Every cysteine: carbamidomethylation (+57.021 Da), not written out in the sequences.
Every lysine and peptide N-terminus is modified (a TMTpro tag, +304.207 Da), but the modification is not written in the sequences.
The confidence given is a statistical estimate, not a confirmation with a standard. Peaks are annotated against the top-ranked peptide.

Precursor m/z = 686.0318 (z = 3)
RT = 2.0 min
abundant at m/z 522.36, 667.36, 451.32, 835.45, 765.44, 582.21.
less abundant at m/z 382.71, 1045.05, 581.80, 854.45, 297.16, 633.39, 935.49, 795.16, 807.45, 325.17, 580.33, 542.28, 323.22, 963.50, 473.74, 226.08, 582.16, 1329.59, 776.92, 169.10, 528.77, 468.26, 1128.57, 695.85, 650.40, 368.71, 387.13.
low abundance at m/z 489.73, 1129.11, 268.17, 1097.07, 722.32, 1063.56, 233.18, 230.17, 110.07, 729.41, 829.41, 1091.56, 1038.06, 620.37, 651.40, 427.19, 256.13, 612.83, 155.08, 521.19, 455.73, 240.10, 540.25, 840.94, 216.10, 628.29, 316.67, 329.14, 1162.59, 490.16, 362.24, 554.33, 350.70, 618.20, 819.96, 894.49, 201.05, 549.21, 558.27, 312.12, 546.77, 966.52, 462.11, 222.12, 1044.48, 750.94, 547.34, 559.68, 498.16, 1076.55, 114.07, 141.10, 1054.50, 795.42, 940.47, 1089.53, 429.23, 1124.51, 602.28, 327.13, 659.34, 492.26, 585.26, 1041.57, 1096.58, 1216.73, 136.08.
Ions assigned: 256.13 -> int SPA, 297.16 -> int PAQ, 329.14 -> int QAE, 451.32 -> y1, 522.36 -> y2, 580.33 -> b3, 633.39 -> y3-H2O, 651.40 -> y3, 667.36 -> b4, 765.44 -> y4, 807.45 -> a6, 835.45 -> b6, 894.49 -> y5, 963.50 -> b7, 1076.55 -> y7-NH3, 1091.56 -> b8, 1162.59 -> b9
Ranked matches: {"STSSPAQQAENEAK": "99%"}
PTMs: only the fixed ones | Molecular formula: C73[13C]14H144N20[15N]4O32 | Calculated monoisotopic mass: 2055.0730 Da | Matched intensity: 33% | Bonds covered: 10 of 13 | From protein: NSFL1 cofactor p47 (NSFL1C, Q9UNZ2) | Residues: 269-282 | Termini: one end was not made by the enzyme | Order not fixed by the main ion series: S1-S3, P5-A6

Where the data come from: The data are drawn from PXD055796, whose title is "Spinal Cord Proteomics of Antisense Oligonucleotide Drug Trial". Species of origin: Homo sapiens. Recorded for this sample: run type: fraction series; material: spinal cord tissue; extract: high-pH reversed-phase peptide fraction; fraction: 54. The enzyme used for digestion was trypsin. Note that the data were acquired on Orbitrap Astral with HCD fragmentation.